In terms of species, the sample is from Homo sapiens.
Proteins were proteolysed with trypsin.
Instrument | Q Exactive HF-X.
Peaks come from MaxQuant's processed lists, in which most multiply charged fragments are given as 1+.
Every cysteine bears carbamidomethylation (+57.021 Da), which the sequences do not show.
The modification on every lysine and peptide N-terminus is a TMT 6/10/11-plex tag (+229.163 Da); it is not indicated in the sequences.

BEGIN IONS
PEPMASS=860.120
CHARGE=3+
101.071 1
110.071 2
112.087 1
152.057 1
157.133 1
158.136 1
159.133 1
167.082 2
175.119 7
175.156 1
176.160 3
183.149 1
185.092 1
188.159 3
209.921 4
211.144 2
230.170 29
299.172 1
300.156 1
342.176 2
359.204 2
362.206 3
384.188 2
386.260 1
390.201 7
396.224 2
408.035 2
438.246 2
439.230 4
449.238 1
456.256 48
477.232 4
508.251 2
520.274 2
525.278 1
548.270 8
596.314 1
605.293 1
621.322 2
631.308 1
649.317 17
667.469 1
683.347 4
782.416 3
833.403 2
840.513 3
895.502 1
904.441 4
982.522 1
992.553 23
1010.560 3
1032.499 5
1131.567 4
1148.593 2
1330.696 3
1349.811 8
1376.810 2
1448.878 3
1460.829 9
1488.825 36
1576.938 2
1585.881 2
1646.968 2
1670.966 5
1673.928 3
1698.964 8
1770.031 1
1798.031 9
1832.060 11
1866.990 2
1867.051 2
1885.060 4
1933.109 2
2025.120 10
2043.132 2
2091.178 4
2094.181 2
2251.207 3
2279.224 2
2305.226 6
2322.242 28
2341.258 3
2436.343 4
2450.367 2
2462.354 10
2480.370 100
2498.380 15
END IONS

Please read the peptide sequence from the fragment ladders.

In neutral form, the 3+ precursor at m/z 860.120 has a mass of 2577.338 Da.

With water plus a proton (19.018) as the starting point, the y ladder from the C-terminus reads:
y1 175.119: +156.101 = R
y3 359.204: +184.085 = maybe P + S; order not shown
y4 456.256: +97.052 = P
Subtract the last y ion from the whole peptide (MH+): 2122.09 = unidentified residues

Starting from a proton (1.007), the b series reads from the N-terminus:
b1 390.201: +389.194 = C(+57.02) with the terminal +229.16
b2 477.232: +87.031 = S
b3 548.270: +71.038 = A
b4 649.317: +101.047 = T
b6 833.403: +184.086 = maybe P + S; order not shown
b7 904.441: +71.038 = A
b8 1032.499: +128.058 = Q
b9 1131.567: +99.068 = V
b10 1488.825: +357.258 = K(+229.16)
b11 1585.881: +97.056 = P
b12 1698.964: +113.083 = L/I
b13 1798.031: +99.067 = V
b14 1885.060: +87.029 = S

b 1885.060 plus y 456.256 differs from the neutral mass plus two protons by 238.04 = unidentified residues

These steps get as far as CSAT[184.086]AQVKPLVS[238.04]P[184.085]R, leaving the gaps open. Read L as L or I.

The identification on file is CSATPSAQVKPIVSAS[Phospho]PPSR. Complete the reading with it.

PS accounts for the 184.086 gap (calc. 184.085).
AS[Phospho] accounts for the 238.04 gap (calc. 238.035).
PS accounts for the 184.085 gap (calc. 184.085).
Peptide mass: 2577.339 Da (calculated).

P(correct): 0.98
Fragment annotation: 175.119 [y1], 359.204 [y3], 456.256 [y4], 390.201 [b1], 477.232 [b2], 548.270 [b3], 649.317 [b4], 833.403 [b6], 904.441 [b7], 1032.499 [b8], 1131.567 [b9], 1488.825 [b10], 1585.881 [b11], 1698.964 [b12], 1798.031 [b13], 1885.060 [b14], 342.176 [y3-NH3], 438.246 [y4-H2O], 439.230 [y4-NH3], 525.278 [y5-H3PO4], 596.314 [y6-H3PO4], 683.347 [y7-H3PO4], 782.416 [y8-H3PO4], 895.502 [y9-H3PO4], 992.553 [y10-H3PO4], 1349.811 [y11-H3PO4], 1448.878 [y12-H3PO4], 1576.938 [y13-H3PO4], 1832.060 [y16-H3PO4], 1933.109 [y17-H3PO4], 2091.178 [y19-H3PO4], 631.308 [b4-H2O], 1867.051 [b14-H2O], 2025.120 [b16-H3PO4], 362.206 [a1], 449.238 [a2], 520.274 [a3], 621.322 [a4], 1460.829 [a10], 1670.966 [a12], 1770.031 [a13], 167.082 [int PS-H2O], 183.149 [int PI-CO], 185.092 [int PS], 211.144 [int PI], 299.172 [int AQV], 384.188 [int PSAQ], 667.469 [int VKPI], 840.513 [int PSAQVK], 101.071 [imm(Q)], 112.087 [imm(R-NH3)], 230.170 [tag ion]